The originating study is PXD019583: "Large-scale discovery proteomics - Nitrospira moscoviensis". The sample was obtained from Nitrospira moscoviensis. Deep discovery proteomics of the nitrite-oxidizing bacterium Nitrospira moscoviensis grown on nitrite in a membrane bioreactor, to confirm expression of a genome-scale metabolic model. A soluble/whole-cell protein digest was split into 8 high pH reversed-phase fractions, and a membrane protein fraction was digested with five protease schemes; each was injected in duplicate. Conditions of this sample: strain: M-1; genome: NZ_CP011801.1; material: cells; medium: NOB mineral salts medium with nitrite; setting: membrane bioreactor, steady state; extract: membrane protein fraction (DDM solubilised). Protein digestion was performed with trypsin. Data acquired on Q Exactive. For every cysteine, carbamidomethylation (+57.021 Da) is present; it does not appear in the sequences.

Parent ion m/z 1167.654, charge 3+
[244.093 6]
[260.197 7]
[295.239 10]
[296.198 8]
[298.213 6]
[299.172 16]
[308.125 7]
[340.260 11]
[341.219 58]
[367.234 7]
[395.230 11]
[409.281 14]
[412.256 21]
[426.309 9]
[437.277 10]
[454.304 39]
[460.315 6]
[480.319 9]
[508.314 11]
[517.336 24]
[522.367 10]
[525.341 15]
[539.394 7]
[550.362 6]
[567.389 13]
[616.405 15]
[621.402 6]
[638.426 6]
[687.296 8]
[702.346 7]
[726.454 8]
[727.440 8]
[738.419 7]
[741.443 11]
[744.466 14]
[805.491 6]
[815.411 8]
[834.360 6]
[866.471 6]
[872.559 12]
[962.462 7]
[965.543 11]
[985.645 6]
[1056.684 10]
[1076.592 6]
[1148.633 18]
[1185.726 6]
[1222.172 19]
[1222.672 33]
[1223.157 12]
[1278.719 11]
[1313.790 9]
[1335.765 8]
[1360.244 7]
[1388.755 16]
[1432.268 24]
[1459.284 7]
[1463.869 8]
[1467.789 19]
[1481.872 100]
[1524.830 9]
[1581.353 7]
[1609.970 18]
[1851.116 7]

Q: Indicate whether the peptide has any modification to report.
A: No modification to report.

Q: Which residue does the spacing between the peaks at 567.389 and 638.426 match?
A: Here the gap is 71.037, a match for alanine (A) with its residue mass of 71.037.

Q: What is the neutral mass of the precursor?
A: A neutral mass of 3499.940 Da follows from (m/z − 1.00728) × 3.

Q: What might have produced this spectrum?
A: LLINLASGYLFGSGEDQLKPAGAEALKQVGSILK
Assignment confidence: 99%

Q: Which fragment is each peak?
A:
244.093  int(DQ)
260.197  y2
299.172  int(NLA)
308.125  int(SGY)
340.260  b3
341.219  int(LIN)
412.256  int(INLA)
426.309  a4
437.277  b4-NH3
454.304  b4
460.315  y4
517.336  y5
539.394  a5
550.362  b5-NH3
567.389  b5
616.405  y6
621.402  b6-NH3
638.426  b6
726.454  y7-H2O
727.440  y7-NH3
741.443  y15²⁺
744.466  y7
805.491  y16²⁺
872.559  y8
985.645  y9
1056.684  y10
1148.633  y23²⁺
1185.726  y11
1222.172  y24²⁺
1222.672  y24²⁺+i
1278.719  y25²⁺
1313.790  y13
1360.244  y26²⁺
1388.755  y27²⁺
1432.268  y28²⁺
1459.284  y29-NH3²⁺
1463.869  y15-H2O
1467.789  y29²⁺
1481.872  y15
1581.353  y31²⁺
1609.970  y16
1851.116  y18

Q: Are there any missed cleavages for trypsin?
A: 1 altogether: after K27.

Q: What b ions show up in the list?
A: b3, b4, b5 and b6.